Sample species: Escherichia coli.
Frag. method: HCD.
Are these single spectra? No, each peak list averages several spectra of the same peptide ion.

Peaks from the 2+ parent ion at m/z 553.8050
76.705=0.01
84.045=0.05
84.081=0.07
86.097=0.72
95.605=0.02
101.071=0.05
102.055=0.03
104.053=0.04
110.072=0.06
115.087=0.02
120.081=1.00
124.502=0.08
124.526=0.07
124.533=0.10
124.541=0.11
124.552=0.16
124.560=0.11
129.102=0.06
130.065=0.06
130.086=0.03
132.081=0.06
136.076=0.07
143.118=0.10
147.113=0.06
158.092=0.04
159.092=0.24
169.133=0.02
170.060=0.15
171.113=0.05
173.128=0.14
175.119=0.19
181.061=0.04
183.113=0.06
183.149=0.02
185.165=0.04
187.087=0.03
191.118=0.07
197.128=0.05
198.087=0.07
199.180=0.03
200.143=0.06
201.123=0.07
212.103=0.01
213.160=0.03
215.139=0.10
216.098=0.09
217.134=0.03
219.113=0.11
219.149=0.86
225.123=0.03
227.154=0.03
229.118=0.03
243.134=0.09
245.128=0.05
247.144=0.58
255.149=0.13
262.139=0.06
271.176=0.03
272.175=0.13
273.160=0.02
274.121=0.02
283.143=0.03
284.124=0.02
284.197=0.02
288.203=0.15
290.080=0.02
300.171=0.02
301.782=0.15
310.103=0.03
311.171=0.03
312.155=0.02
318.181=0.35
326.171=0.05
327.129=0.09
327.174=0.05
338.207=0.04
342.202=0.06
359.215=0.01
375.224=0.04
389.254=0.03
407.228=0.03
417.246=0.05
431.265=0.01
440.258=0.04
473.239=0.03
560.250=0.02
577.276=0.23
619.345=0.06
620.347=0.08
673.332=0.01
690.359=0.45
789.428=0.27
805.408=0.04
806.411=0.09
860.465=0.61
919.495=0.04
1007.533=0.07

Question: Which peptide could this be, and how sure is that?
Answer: VFAVLC[Carbamidomethyl]ELR, probability 99%

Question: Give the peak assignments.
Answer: imm(E-H2O) = 84.045, imm(L/I) = 86.097, imm(E) = 102.055, imm(F) = 120.081, int(AV-CO) = 143.118, y1-NH3 = 158.092, int(AV) = 171.113, y1 = 175.119, int(VL-CO) = 185.165, int(FA-CO) = 191.118, int(VL) = 213.160, int(EL-CO) = 215.139, int(FA) = 219.113, a2 = 219.149, int(EL-H2O) = 225.123, int(EL) = 243.134, b2 = 247.144, y2-NH3 = 271.176, int(LC[Carbamidomethyl]) = 274.121, int(AVL) = 284.197, y2 = 288.203, int(C[Carbamidomethyl]E) = 290.080, b3-H2O = 300.171, b3 = 318.181, a4 = 389.254, b4 = 417.246, int(FAVL) = 431.265, y4-NH3 = 560.250, y4 = 577.276, y5-NH3 = 673.332, b6 = 690.359, y6 = 789.428, y7 = 860.465, y8 = 1007.533

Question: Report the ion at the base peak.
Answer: mz=120.081; ion=imm(F); description=the immonium ion of phenylalanine

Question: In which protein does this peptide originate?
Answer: Uncharacterized metal-dependent hydrolase YjjV (yjjV, P39408), residues 229 to 237.

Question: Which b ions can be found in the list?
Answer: b2, b3, b4 and b6.